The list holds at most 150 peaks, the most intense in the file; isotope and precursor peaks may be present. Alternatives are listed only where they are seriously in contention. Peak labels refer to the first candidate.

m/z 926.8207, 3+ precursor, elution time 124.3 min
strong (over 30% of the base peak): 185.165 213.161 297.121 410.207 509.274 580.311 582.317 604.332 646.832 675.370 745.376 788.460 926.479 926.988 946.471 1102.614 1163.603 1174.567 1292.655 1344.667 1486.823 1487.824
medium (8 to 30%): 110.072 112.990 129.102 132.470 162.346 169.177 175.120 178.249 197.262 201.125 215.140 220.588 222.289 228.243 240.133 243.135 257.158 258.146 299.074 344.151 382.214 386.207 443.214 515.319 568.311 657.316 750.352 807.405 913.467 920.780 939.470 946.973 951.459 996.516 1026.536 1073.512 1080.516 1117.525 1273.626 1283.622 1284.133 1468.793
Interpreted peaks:
y5	604.332
y6 +A	675.370
y7 +L	788.460
y10 +TNV	1102.614
y14	1486.823
b2 +VL	213.161
b4 +DD	443.214
b6 +VD	657.316
b8 +KQ	913.467
b9 +L	1026.536
b10 +H	1163.603
b10^2+	582.317
b11 +E	1292.655
b11^2+	646.832
b17^2+	946.471
y1-H2O	129.102
y2-NH3	258.146
y3-H2O	386.207
y4-H2O^2+	243.135
y14-H2O	1468.793
a2	185.165
int. TV	201.125
Imm-H	110.072
b17^2+ M+1	946.973
y14 M+1	1487.824
Proposed sequence: VLDDVDKQLHEPSTVTNVLATVEQK
Estimated confidence: confident
Modifications: none; Formula: C120H200N32O43; Theoretical neutral mass: 2777.4447 Da; Bonds covered: 12 of 24; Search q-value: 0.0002; Protein match: Receptor expression-enhancing protein (yop-1, Q9N4G8); Location: 10-34; Species: Caenorhabditis elegans

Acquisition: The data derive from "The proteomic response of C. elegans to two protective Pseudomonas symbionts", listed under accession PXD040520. Source species: Caenorhabditis elegans. Conditions of this sample: material: whole body; genotype: wild type; treatment: Pseudomonas lurida MYb11; time: 12 h post L4 (young adult); medium: peptone-free medium plates. The proteins were cleaved with trypsin. These are HCD spectra acquired on Orbitrap Fusion Lumos.